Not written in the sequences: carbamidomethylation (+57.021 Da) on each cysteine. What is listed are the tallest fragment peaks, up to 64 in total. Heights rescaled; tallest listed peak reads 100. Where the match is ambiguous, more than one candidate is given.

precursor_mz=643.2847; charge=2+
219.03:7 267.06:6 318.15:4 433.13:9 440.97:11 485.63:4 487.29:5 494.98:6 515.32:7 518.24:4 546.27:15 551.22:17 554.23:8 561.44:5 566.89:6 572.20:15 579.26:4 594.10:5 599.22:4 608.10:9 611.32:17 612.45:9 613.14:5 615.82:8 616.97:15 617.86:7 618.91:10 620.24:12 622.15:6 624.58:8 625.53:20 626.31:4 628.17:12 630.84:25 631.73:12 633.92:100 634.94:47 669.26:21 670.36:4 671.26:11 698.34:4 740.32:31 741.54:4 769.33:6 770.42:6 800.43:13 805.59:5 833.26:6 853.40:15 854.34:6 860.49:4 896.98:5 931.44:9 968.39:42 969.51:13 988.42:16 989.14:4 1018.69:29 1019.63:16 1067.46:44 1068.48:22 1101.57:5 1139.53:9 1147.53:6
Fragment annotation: 219.03 b2 | 318.15 b3 | 433.13 b4 | 518.24 a5 | 546.27 b5 | 554.23 y4 | 608.10 y10++ | 633.92 prec-H2O++ | 669.26 y5 | 670.36 y5 iso1 | 740.32 y6 | 853.40 y7 | 854.34 y7 iso1 | 968.39 y8 | 969.51 y8 iso1 | 1067.46 y9 | 1068.48 y9 iso1 | 1139.53 b10
Candidate sequences:
1. AM(ox)VDLADDEYK | 0.99
Modifications: oxidation on M2 | Calculated monoisotopic mass: 1284.5544 Da | Share of listed intensity explained: 44% | Cleavages seen: 8 of 10 | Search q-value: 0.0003 | Organism: Ceratopteris richardii | Order taken from the database: D8-Y10

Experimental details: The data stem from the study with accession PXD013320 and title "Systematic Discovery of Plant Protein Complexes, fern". The sample was taken from Ceratopteris richardii. Conditions of this sample: run type: fraction series; material: frond extract; extract: native extract, size exclusion chromatography. Proteolysis: trypsin. The peptides were measured on Orbitrap Fusion. The fragment scans are low resolution (about ±0.5 m/z).